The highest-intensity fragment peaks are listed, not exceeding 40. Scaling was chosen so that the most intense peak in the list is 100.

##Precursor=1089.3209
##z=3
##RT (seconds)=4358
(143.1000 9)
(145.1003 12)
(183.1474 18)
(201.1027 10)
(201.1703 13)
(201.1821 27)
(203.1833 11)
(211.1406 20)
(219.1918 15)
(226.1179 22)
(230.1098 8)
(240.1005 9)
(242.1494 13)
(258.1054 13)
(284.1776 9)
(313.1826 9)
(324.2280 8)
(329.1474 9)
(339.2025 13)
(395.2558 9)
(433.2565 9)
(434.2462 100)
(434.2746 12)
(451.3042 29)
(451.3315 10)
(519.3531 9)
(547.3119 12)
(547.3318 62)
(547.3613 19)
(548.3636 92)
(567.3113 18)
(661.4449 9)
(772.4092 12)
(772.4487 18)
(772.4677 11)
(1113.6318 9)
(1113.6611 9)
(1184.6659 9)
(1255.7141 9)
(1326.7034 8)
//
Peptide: (itraq8)-EIPQLLDAAASPLIAEQEVLQALPK(itraq8)
Confidence: 0.90
Monoisotopic mass: 3264.8795 Da
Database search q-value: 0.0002
Observed mass: 3264.941 Da
Residues the ladder does not order: P3-D7, A10-A22, P24-K25
What each peak is: 230.1098 = internal-AAS | 258.1054 = internal-DAA | 313.1826 = internal-LQA | 434.2462 = b1+ | 547.3318 = b2+ | 548.3636 = y2+ | 661.4449 = y3+ | 1113.6318 = b7+ | 1184.6659 = b8+ | 1255.7141 = b9+

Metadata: Derived from Rattus norvegicus. Conditions of this sample: strain: Sprague-Dawley; material: whole brain tissue; time: 24 h after surgery; mixed groups: cecal ligation and puncture sepsis and sham surgery. Proteins were cut into peptides with trypsin. The instrument in this experiment was TripleTOF 5600.